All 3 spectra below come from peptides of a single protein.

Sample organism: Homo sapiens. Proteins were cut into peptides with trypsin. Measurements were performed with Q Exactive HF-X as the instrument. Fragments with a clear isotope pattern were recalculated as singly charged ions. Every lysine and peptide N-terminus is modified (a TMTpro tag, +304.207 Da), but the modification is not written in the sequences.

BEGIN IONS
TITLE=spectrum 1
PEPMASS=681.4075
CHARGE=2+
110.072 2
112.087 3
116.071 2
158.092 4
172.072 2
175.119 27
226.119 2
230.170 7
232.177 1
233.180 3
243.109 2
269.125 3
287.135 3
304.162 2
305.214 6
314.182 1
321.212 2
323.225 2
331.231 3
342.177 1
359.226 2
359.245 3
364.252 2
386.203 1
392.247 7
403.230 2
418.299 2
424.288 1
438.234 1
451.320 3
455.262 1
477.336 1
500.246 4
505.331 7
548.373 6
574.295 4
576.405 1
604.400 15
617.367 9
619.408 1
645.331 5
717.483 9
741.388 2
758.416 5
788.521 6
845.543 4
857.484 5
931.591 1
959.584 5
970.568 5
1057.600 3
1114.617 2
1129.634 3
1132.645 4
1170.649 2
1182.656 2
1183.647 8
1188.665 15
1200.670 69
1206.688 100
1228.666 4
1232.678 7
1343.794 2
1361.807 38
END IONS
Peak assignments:
112.09 imm. R-NH3
158.09 y1-NH3
175.12 y1
243.11 internal-AGN
287.14 y2-NH3
304.16 y2
305.21 tag ion
342.18 internal-AGNV
364.25 a1
386.20 y3-NH3
392.25 b1
403.23 y3
477.34 a2
500.25 y4-NH3
505.33 b2
574.30 y5
576.41 a3
604.40 b3
645.33 y6
717.48 b4
741.39 y7-NH3
758.42 y7
788.52 b5
845.54 b6
857.48 y8
931.59 a7
959.58 b7
970.57 y9
1361.81 parent
Top hit: SLVLAGNVER (99%)

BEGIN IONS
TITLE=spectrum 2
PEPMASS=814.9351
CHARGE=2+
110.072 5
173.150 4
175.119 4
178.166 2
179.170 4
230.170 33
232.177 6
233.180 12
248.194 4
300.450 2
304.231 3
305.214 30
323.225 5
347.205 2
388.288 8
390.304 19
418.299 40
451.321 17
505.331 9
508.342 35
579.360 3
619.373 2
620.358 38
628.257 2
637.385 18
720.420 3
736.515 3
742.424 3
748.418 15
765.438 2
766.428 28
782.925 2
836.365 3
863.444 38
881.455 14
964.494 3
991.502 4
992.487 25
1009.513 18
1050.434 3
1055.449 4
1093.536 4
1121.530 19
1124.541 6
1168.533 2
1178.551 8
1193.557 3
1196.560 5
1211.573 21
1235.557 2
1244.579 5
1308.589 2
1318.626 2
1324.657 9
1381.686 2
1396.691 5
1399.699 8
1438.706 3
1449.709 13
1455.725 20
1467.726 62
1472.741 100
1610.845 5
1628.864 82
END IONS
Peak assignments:
305.21 tag ion
390.30 a1
418.30 b1
451.32 y1
505.33 b2
508.34 y2
619.37 y3-H2O
620.36 b3
637.39 y3
720.42 a4
748.42 b4
766.43 y4
863.44 b5
881.46 y5
964.49 a6
991.50 y6-H2O
992.49 b6
1009.51 y6
1093.54 a7
1121.53 b7
1124.54 y7
1178.55 b8
1193.56 y8-H2O
1211.57 y8
1628.86 parent
Top hit: LSDQDEEGK (99%)

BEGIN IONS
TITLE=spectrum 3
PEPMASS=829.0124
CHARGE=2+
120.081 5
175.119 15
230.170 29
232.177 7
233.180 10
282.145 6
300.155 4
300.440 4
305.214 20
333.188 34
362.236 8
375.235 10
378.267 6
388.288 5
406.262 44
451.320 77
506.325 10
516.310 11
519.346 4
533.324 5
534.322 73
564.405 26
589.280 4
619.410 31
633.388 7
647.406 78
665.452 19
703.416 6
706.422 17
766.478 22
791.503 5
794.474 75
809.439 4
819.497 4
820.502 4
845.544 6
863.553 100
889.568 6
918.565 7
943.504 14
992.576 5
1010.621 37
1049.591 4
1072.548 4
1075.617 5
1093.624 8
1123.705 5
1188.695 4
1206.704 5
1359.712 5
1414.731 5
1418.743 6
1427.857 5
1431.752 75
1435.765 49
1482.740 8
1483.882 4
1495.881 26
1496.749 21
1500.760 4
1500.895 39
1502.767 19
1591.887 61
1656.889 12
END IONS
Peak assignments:
120.08 imm. F
282.15 internal-PTT-H2O
300.16 internal-PTT
305.21 tag ion
378.27 a1
406.26 b1
451.32 y1
506.33 a2
516.31 b2-H2O
534.32 b2
564.41 y2
619.41 a3
647.41 b3
665.45 y3
766.48 a4
794.47 b4
820.50 parent-NH3 2+
845.54 y5-H2O
863.55 y5
992.58 b6
1010.62 y6
1075.62 b7-H2O
1093.62 b7
1123.71 y7
1188.70 b8-H2O
1206.70 b8
Top hit: TQIFPTTIK (99%)

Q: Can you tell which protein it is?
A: Cardiomyopathy-associated protein 5 (CMYA5, Q8N3K9).